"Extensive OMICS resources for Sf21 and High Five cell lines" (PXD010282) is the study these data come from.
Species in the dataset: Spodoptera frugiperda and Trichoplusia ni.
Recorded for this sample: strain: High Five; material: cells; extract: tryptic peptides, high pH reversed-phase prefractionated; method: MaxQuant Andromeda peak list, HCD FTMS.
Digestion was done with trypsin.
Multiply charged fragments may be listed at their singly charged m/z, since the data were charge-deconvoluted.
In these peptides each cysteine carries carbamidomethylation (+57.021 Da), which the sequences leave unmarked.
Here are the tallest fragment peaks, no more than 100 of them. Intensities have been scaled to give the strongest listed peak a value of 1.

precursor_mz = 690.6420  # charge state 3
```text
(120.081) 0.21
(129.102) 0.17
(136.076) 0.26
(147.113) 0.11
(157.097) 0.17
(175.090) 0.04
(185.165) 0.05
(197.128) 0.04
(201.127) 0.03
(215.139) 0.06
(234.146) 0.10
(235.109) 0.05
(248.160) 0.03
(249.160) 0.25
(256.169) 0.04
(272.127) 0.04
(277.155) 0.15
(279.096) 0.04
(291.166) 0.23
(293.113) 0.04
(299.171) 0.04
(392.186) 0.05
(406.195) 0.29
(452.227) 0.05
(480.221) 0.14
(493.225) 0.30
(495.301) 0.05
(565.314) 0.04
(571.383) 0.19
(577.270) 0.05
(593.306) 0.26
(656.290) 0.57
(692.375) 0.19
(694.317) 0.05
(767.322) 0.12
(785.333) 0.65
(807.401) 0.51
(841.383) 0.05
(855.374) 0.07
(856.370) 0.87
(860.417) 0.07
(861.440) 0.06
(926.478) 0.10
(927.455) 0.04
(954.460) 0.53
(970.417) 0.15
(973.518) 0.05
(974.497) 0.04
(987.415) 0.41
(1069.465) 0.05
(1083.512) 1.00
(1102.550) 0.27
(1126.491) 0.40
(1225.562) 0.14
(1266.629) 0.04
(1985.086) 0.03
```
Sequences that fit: {"INDHLVDFEMAEYSDGSK": "confident, 99%"}
Theoretical neutral mass: 2068.9048 Da
Share of listed intensity explained: 66%
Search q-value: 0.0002
Source protein: Uncharacterized protein LOC113496502 (LOC113496502, A0A7E5VT69)
Location: 1439-1456
Species: Trichoplusia ni
Stretches of unproven order: I1-H4, F8-E9
Matched peaks: 120.081 [immonium F], 129.102 [y1-H2O], 136.076 [immonium Y], 147.113 [y1], 234.146 [y2], 291.166 [y3], 293.113 [internal-EY], 406.195 [y4], 452.227 [a4], 480.221 [b4], 493.225 [y5], 565.314 [a5], 593.306 [b5], 656.290 [y6], 692.375 [b6], 767.322 [y7-H2O], 785.333 [y7], 807.401 [b7], 855.374 [y15-H2O²⁺], 856.370 [y8], 987.415 [y9], 1083.512 [b9]